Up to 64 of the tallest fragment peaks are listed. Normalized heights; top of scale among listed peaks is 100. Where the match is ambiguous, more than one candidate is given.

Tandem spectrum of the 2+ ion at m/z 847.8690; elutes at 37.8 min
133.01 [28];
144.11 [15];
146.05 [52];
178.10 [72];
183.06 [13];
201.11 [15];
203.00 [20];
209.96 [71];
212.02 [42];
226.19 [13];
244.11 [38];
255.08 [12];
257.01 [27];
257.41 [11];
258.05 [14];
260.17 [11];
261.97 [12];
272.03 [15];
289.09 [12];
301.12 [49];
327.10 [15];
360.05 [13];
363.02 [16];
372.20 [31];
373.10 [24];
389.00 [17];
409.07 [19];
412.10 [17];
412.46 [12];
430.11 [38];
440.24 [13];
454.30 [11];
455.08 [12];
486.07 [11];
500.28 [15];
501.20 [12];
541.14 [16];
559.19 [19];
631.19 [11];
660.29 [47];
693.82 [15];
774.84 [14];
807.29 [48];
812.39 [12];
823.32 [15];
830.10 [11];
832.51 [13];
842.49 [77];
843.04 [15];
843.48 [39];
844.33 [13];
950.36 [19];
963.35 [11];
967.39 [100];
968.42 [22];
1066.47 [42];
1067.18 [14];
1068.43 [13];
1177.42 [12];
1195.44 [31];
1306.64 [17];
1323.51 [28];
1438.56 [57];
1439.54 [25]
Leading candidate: not identified

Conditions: Proteins were subjected to digestion with trypsin. Fragmentation by HCD. Low-resolution MS/MS; allow 0.5 m/z on fragment masses.